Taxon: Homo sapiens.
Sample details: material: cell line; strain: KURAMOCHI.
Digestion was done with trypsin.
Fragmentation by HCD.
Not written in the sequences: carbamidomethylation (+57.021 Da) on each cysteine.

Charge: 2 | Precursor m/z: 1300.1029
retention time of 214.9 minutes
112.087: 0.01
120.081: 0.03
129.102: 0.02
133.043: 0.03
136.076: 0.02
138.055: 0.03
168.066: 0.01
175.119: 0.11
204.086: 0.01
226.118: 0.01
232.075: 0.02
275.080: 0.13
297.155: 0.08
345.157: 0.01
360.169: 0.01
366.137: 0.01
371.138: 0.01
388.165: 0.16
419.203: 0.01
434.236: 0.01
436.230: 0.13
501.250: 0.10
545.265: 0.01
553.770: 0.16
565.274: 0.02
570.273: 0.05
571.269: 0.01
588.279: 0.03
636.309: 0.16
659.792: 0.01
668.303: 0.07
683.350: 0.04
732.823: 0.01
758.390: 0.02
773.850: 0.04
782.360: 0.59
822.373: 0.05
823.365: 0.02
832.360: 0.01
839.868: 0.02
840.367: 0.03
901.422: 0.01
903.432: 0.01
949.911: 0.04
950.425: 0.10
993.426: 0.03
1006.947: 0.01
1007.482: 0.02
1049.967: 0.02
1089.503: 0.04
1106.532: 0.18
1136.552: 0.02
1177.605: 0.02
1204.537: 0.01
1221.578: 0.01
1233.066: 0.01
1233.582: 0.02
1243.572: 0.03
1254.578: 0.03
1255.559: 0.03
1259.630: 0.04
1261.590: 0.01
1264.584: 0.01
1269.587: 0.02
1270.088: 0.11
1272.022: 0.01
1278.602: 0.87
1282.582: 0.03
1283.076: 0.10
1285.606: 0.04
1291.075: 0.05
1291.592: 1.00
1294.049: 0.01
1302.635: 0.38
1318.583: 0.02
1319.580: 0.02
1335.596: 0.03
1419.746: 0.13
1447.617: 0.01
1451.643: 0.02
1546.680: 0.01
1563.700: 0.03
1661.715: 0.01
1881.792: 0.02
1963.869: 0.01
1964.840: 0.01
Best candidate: (carb)-ACLISLGYDVENDRQGEAEFNR [very strong, 99%]
Modifications: carbamylation on the N-terminus
Molecular formula: C108H167N33O40S
Calculated monoisotopic mass: 2598.1769 Da
Precursor error: +5.5 ppm
Backbone bonds with an ion: 18 of 21
Neutral mass: 2598.191 Da
Stretches of unproven order: A1-C2, G16-E17, F20-N21
Fragment assignments: 1291.59 parent-NH3++, 782.36 y13++, 1106.53 y9, 388.17 b3, 636.31 y5, 275.08 b2, 436.23 y3, 175.12 y1, 950.43 y8, 501.25 b4, 668.30 y11++, 822.37 y7, 570.27 b5-H2O, 1291.08 parent-H2O++, 773.85 y13-NH3++, 683.35 b6-H2O, 949.91 y16++, 1089.50 y9-NH3, 133.04 C(cam) immonium, 588.28 b5, 1563.70 y13, 1335.60 y11, 840.37 y14++ 13C, 120.08 F immonium, 1881.79 y16-NH3, 1049.97 y18++, 565.27 y4, 136.08 Y immonium, 839.87 y14++, 1319.58 y11-NH3 13C, 1318.58 y11-NH3, 758.39 b7, 903.43 b8-H2O, 1447.62 y12-NH3, 112.09 R-NH3 immonium, 360.17 a3, 1204.54 y10-NH3, 1963.87 b17, 1264.58 b11, 732.82 y12++, 1221.58 y10, 1546.68 y13-NH3, 419.20 y3-NH3, 1661.72 y14-NH3, 659.79 y11-NH3++